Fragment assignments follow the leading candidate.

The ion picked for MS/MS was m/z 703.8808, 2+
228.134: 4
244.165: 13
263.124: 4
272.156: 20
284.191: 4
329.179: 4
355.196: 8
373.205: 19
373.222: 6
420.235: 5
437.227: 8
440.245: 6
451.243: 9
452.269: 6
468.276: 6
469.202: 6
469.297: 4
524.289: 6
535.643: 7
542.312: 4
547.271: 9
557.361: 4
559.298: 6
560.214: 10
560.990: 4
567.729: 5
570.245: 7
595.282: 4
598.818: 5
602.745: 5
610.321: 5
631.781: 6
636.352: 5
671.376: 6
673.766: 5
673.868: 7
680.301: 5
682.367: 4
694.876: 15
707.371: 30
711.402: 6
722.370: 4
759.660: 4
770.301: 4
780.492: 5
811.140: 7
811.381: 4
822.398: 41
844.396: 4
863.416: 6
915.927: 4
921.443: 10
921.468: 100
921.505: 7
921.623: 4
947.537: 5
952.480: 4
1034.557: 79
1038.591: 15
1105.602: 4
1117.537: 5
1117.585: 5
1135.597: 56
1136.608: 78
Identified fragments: 228.13 (internal-GIG) | 244.17 (a2) | 272.16 (b2) | 329.18 (internal-TGIG) | 355.20 (b3-H2O) | 373.21 (b3) | 468.28 (b4-H2O) | 559.30 (y11-H2O 2+) | 682.37 (b6-H2O) | 694.88 (parent-H2O 2+) | 707.37 (y7) | 822.40 (y8) | 921.47 (y9) | 1034.56 (y10) | 1117.59 (y11-H2O) | 1135.60 (y11) | 1136.61 (y11 isotope)
Rank 1: [Carbamidomethyl]-TLTIVDTGIGMTK 0.15; [Carbamidomethyl]-TLTLVDTGIGMTK 0.15
These differ only by I and L, which have the same mass.

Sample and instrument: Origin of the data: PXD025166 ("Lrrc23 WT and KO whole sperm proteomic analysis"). Sampled organism(s): Mus musculus. Experimental condition: material: sperm; genotype: wild type; extract: urea lysate, trypsin digest. Protease: trypsin. The peptides were measured on timsTOF Pro.